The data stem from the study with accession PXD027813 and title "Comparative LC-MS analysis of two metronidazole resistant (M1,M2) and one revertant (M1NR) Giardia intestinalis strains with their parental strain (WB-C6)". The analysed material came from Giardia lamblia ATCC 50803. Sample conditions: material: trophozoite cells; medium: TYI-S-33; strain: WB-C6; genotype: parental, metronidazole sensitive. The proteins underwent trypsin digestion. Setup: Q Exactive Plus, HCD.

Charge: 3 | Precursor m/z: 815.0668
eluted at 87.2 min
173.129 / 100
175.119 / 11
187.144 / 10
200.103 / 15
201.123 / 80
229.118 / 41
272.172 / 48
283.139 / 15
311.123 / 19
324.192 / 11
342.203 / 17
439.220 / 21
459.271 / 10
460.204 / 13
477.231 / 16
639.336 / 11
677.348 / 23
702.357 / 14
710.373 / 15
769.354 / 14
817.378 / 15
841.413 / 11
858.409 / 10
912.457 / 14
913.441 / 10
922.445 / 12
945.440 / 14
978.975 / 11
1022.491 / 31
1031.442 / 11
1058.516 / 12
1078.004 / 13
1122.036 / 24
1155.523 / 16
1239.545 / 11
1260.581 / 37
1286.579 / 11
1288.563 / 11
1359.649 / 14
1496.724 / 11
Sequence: SIAQSLEAFHVSDLQDNELGNR
ID confidence: 0.99
Mods: none | Error: +0.4 ppm | Intensity explained: 55% | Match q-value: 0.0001 | Residues the ladder does not order: S1-I2, A3-Q4, L6-F9, S12-D13, N17-E18, L19-N21
Annotated peaks:
mz,ion
173.129,a2
175.119,y1
200.103,internal AQ
201.123,b2
229.118,internal DL
459.271,y4
702.357,y6
817.378,y7
945.440,y8
978.975,y17++
1022.491,y18++
1058.516,y9
1122.036,y20++
1260.581,y11
1359.649,y12
1496.724,y13